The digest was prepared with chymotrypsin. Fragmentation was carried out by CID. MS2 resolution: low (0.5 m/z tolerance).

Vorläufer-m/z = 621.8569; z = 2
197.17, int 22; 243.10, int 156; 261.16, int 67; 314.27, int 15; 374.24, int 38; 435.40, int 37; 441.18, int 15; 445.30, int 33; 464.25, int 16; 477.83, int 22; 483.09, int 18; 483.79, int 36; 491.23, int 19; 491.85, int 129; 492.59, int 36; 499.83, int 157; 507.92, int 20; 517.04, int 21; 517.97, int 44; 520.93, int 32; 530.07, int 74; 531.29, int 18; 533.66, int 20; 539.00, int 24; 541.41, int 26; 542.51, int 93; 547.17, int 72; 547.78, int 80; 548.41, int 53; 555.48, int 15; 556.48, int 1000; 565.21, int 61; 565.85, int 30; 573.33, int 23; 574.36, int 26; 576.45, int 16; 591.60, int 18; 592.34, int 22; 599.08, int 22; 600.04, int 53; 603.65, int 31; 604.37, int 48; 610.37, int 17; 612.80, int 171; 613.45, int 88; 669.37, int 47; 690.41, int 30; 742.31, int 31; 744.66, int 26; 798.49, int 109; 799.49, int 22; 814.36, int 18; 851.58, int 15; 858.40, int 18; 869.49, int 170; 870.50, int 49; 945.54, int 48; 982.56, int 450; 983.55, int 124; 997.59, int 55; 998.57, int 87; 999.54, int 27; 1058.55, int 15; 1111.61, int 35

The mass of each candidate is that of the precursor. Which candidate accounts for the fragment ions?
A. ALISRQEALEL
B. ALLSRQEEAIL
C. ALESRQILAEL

Answer: A, ALISRQEALEL. b and y ions that find a matching peak: 17 for A, 14 for B and 10 for C.

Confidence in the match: high, 99%
What each peak is:
m/z 243.10: y2-H2O
m/z 261.16: y2
m/z 374.24: y3
m/z 445.30: y4
m/z 491.85: b9^2
m/z 541.41: b5
m/z 547.78: b10-NH3^2 or b10-H2O^2
m/z 556.48: b10^2
m/z 574.36: y5
m/z 612.80: precursor-H2O^2
m/z 669.37: b6
m/z 798.49: b7
m/z 799.49: b7 iso1
m/z 869.49: b8
m/z 870.50: b8 iso1
m/z 945.54: y8
m/z 982.56: b9
m/z 983.55: b9 iso1
m/z 1111.61: b10